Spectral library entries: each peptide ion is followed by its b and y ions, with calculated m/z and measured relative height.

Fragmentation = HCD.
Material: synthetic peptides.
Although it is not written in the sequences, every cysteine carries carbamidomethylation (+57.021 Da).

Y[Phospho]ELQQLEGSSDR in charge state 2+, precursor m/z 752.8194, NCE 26
175.119 12 y1
290.146 5 y2
373.080 100 b2
377.178 16 y3
464.210 14 y4
486.164 32 b3
510.241 13 y9 2+
521.231 85 y5
566.783 23 y10 2+
614.222 23 b4
650.274 90 y6
742.281 25 b5
763.358 93 y7
855.365 21 b6
891.417 97 y8
984.407 13 b7
1019.475 46 y9
1132.559 31 y10

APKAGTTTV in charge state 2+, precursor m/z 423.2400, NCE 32
118.086 94 y1
169.097 24 b2
219.134 100 y2
297.192 15 b3
320.182 36 y3
368.229 15 b4
387.721 24 y8 2+
425.251 8 b5
526.298 28 b6
549.288 3 y6
627.346 61 b7
677.383 37 y7
728.394 33 b8
774.436 21 y8

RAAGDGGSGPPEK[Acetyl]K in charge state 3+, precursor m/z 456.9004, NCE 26
147.113 10 y1
228.146 1 b2
236.119 2 b5 2+
264.630 10 b6 2+
272.160 3 y4 2+
293.141 5 b7 2+
299.183 4 b3
317.218 18 y2
320.687 100 y5 2+
336.657 7 b8 2+
349.198 19 y6 2+
356.204 4 b4
365.167 3 b9 2+
392.714 4 y7 2+
413.694 1 b10 2+
446.261 4 y3
471.231 23 b5
528.253 15 b6
543.314 98 y4
585.274 43 b7
640.366 81 y5
672.306 23 b8
697.388 26 y6
729.327 56 b9
784.420 6 y7
1052.476 1 b12
1070.511 3 y11